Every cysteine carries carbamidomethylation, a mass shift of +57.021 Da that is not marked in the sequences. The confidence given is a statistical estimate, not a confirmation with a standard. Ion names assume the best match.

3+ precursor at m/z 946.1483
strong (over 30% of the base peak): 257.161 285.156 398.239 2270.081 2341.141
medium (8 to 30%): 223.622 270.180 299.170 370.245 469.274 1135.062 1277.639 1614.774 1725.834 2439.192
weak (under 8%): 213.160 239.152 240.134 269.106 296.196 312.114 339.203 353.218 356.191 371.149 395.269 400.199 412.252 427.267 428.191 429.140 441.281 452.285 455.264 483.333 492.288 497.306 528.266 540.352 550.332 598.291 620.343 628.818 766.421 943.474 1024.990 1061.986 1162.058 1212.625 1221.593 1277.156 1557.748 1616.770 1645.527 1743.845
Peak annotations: 492.288 y4, 620.343 y5 +Q, 943.474 y7 +HW, 1557.748 y12, 1614.774 y13 +G, 1135.062 y19^2, 2439.192 y21 +VA, 285.156 b4, 398.239 b5 +L, 497.306 b6 +V, 1725.834 y14-17, 1162.058 y20-17^2, 550.332 b7-18, 257.161 a4, 370.245 a5, 270.180 GVL internal, 428.191 PSGW internal
Interpretation: GAGVLVAPSGWVQGPMKEEHWQTMLK
Match probability: 0.90
Lower-ranked matches: none
Modifications: none
Elemental formula: C128H198N34O35S2
Intensity explained: 46%
Cleavages seen: 9 of 25
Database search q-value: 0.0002
Protein match: Putative carbon-nitrogen hydrolase (NVIE_020370, A0A060HI87)
Location: 168-193
Species: Nitrososphaera viennensis
Observed mass: 2835.423 Da

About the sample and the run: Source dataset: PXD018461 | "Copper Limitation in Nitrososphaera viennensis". Sample source (organism): Nitrososphaera viennensis EN76. Recorded for this sample: strain: EN76; material: cells; treatment: copper limitation (TETA chelator); time: 13 days; extract: TRIzol protein extract. Proteolytic enzyme: trypsin. Run on Q Exactive Plus. The software merged each recognised isotope cluster into one peak at charge 1.